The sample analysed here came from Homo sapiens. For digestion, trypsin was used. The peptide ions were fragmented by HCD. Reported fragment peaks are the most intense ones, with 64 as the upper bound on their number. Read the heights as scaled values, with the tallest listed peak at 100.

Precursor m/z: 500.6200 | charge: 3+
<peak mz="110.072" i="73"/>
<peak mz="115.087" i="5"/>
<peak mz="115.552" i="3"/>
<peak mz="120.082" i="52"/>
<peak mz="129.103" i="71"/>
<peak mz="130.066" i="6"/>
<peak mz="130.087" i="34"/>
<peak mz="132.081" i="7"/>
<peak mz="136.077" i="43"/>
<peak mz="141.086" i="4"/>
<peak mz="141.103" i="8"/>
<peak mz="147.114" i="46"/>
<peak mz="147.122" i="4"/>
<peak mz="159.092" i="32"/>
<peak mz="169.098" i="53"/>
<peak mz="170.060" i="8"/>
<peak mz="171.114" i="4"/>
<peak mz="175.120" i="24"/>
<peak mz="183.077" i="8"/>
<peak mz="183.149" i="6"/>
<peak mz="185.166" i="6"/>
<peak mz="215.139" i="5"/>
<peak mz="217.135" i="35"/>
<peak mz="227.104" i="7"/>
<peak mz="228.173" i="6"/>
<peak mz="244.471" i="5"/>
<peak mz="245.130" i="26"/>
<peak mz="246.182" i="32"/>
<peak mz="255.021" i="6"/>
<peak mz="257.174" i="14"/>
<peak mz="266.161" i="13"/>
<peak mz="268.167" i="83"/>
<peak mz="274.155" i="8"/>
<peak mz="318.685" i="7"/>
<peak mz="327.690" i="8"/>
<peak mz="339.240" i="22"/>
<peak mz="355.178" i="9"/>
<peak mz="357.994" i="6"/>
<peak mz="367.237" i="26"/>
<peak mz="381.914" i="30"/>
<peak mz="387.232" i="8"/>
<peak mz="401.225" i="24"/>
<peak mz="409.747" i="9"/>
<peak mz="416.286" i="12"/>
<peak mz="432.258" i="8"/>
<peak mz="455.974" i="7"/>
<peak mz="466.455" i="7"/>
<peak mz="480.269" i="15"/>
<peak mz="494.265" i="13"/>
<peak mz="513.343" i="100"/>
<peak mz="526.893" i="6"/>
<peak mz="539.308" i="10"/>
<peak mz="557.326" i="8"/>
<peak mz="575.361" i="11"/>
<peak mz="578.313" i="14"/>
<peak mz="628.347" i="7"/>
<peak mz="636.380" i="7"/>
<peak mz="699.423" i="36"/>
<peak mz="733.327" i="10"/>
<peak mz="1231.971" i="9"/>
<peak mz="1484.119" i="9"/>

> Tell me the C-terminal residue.
Lysine, K.

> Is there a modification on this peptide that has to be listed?
Negative.

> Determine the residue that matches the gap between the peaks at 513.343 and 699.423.
The spacing comes out at 186.080. That corresponds to tryptophan (W), residue mass 186.079.

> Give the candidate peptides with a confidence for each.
{"HKKYPFWPAVVK": "90%"}

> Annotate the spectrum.
mz,ion
110.072,imm(H)
120.082,imm(F)
129.103,y(1)-H2O
130.087,y(1)-NH3
136.077,imm(Y)
141.103,internal PA-CO
147.114,y(1)
159.092,imm(W)
169.098,internal PA
171.114,internal AV
217.135,internal PF-CO
228.173,y(2)-H2O
245.130,internal PF
246.182,y(2)
257.174,y(5)^2
266.161,b(2)
268.167,internal PAV
318.685,b(5)-H2O^2
327.690,b(5)^2
355.178,internal WPA
367.237,internal PAVV
401.225,b(6)^2
416.286,y(4)
494.265,b(7)^2
513.343,y(5)
539.308,b(4)-H2O
557.326,b(4)
578.313,b(9)^2
699.423,y(6)

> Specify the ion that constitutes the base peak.
m/z 513.343 represents y(5), namely the last 5 residues (PAVVK), charge 1+.